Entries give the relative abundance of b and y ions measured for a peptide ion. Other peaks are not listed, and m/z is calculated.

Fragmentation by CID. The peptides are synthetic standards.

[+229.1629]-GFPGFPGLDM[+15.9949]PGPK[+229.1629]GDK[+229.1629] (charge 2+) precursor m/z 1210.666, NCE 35
1987.072(40) "y15", 1685.930(160) "y12", 1418.771(40) "y9", 1303.744(360) "y8", 1264.623(120) "b10",
1156.709(320) "y7", 1117.588(999) "b9", 1067.574(40) "y16++", 1059.656(200) "y6", 1023.032(240) "b16++",
1002.561(200) "b8", 994.040(280) "y15++", 889.477(40) "b7", 843.468(80) "y12++", 735.403(320) "b5",
588.334(80) "b4", 434.260(120) "b2", 376.276(160) "y1"

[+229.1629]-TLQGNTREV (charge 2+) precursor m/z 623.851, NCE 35
916.485(529) "y8", 844.473(294) "b6", 803.401(353) "y7", 743.425(411) "b5", 675.342(411) "y6",
629.382(118) "b4", 572.361(646) "b3", 565.312(999) "b8++", 504.278(118) "y4", 500.790(764) "b7++",
444.302(411) "b2", 403.230(59) "y3", 331.218(353) "b1"

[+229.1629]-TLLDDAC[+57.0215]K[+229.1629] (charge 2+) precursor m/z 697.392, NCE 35
1063.566(200) "y7", 1018.508(50) "b7", 950.481(260) "y6", 858.477(90) "b6", 837.397(330) "y5",
787.440(889) "b5", 722.370(649) "y4", 672.413(749) "b4", 607.344(999) "y3", 557.386(200) "b3",
536.306(130) "y2", 444.302(220) "b2", 376.276(110) "y1", 331.218(150) "b1"

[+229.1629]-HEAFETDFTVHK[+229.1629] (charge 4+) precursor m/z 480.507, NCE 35
843.420(20) "b5", 776.896(20) "y11++", 714.377(90) "b4", 713.451(40) "y4", 712.375(80) "y10++",
703.843(50) "b10++", 676.856(809) "y9++", 654.309(90) "b9++", 612.403(30) "y3", 603.785(519) "b8++",
603.322(519) "y8++", 567.309(360) "b3", 538.801(999) "y7++", 530.251(330) "b7++", 515.251(200) "b11+++",
513.335(260) "y2", 496.272(130) "b2", 488.277(70) "y6++", 475.252(30) "y10+++", 472.737(240) "b6++",
451.573(300) "y9+++", 430.763(579) "y5++", 422.214(639) "b5++", 376.276(310) "y1", 367.229(360) "b1",
359.536(80) "y7+++", 357.692(300) "b4++", 306.705(40) "y3++", 284.158(609) "b3++", 257.171(210) "y2++",
248.639(320) "b2++", 184.118(20) "b1++", 171.783(40) "y2+++"

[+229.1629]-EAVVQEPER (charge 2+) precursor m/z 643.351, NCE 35
1111.583(270) "b8", 982.541(20) "b7", 927.489(320) "y8", 885.488(999) "b6", 856.452(150) "y7",
757.384(260) "y6", 756.445(290) "b5", 658.315(60) "y5", 628.387(270) "b4", 530.257(80) "y4",
529.318(360) "b3", 430.250(200) "b2", 401.214(629) "y3", 359.213(180) "b1"

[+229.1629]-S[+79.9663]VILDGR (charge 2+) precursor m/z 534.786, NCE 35
894.453(30) "b6", 837.432(989) "b5", 722.405(130) "b4", 672.404(130) "y6", 609.321(130) "b3",
573.336(70) "y5", 496.237(50) "b2", 460.251(90) "y4", 397.169(90) "b1", 347.167(60) "y3",
232.140(999) "y2", 230.629(80) "y4++", 175.119(240) "y1"

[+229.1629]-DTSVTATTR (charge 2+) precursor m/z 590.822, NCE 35
1006.525(220) "b8", 905.478(390) "b7", 836.447(999) "y8", 804.430(649) "b6", 735.400(360) "y7",
733.393(559) "b5", 648.367(150) "y6", 632.345(559) "b4", 549.299(230) "y5", 533.277(350) "b3",
448.251(110) "y4", 446.245(160) "b2", 418.727(100) "y8++", 377.214(60) "y3", 368.203(10) "y7++",
345.197(629) "b1", 324.687(40) "y6++", 276.167(60) "y2", 175.119(130) "y1"

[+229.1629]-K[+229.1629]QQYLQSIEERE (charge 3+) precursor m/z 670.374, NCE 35
1422.686(30) "y11", 1294.627(20) "y10", 1166.569(70) "y9", 1119.693(30) "b5", 1006.609(30) "b4",
1003.505(120) "y8", 890.421(230) "y7", 853.480(280) "b10++", 843.545(40) "b3", 788.959(999) "b9++",
762.363(180) "y6", 724.437(190) "b8++", 715.487(260) "b2", 711.847(10) "y11++", 675.331(20) "y5",
647.817(10) "y10++", 624.379(659) "b6++", 587.428(60) "b1", 562.247(70) "y4", 560.350(400) "b5++",
503.808(400) "b4++", 433.204(360) "y3", 422.276(200) "b3++", 358.247(80) "b2++", 304.162(180) "y2",
294.218(40) "b1++"

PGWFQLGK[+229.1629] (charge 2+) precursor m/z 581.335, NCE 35
1064.609(20) "y7", 1007.588(20) "y6", 821.508(270) "y5", 786.393(40) "b7", 729.372(290) "b6",
674.440(390) "y4", 616.288(170) "b5", 546.381(569) "y3", 504.297(30) "y6++", 488.229(160) "b4",
433.297(999) "y2", 376.276(110) "y1", 341.161(200) "b3"

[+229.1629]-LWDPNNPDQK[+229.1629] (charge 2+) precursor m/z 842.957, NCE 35
1342.659(60) "y9", 1309.637(20) "b9", 1181.579(230) "b8", 1156.580(60) "y8", 1041.553(929) "y7",
969.499(90) "b6", 855.456(20) "b5", 830.457(30) "y5", 716.414(130) "y4", 644.361(999) "b3",
529.334(70) "b2", 521.280(10) "y7++", 504.334(260) "y2", 376.276(40) "y1", 343.254(70) "b1"

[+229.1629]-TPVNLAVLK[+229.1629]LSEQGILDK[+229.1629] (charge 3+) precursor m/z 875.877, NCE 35
1724.072(10) "b12", 1595.030(30) "b11", 1588.967(20) "y10", 1507.998(10) "b10", 1394.914(20) "b9",
1231.710(120) "y9", 1148.206(999) "y17++", 1125.677(809) "b17++", 1118.625(180) "y8", 1099.680(30) "y16++",
1068.164(160) "b16++", 1050.146(120) "y15++", 1037.656(80) "b8", 1031.593(60) "y7", 1011.622(200) "b15++",
993.124(70) "y14++", 955.080(180) "b14++", 936.582(100) "y13++", 926.569(210) "b13++", 924.572(90) "b7",
902.551(90) "y6", 901.064(70) "y12++", 862.540(170) "b12++", 851.529(180) "y11++", 825.503(140) "b6",
798.018(110) "b11++", 794.987(70) "y10++", 774.492(290) "y5", 754.466(300) "b5", 717.471(70) "y4",
697.960(330) "b9++", 641.382(90) "b4", 616.358(130) "y9++", 604.387(150) "y3", 527.339(40) "b3",
491.303(60) "y2", 451.779(10) "y6++", 376.276(440) "y1", 359.239(20) "y4++", 331.218(150) "b1",
302.697(30) "y3++"

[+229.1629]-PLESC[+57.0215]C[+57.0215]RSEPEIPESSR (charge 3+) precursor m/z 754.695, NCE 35
1687.798(13) "b12", 1348.619(26) "b9", 1132.544(39) "b7", 1130.532(117) "y10", 1044.482(467) "b16++",
1043.500(91) "y9", 1000.966(91) "b15++", 976.443(78) "b6", 968.430(65) "y16++", 957.450(610) "b14++",
914.458(700) "y8", 911.888(65) "y15++", 892.929(39) "b13++", 847.367(584) "y14++", 844.403(571) "b12++",
817.405(65) "y7", 816.412(104) "b5", 803.851(39) "y13++", 787.861(999) "b11++", 723.339(986) "b10++",
688.362(402) "y6", 674.813(804) "b9++", 656.382(143) "b4", 643.820(39) "y11++", 610.292(376) "b8++",
575.278(402) "y5", 569.350(363) "b3", 566.776(143) "b7++", 565.770(39) "y10++", 478.226(26) "y4",
457.733(65) "y8++", 440.307(104) "b2", 409.206(13) "y7++", 349.183(272) "y3", 288.143(26) "y5++"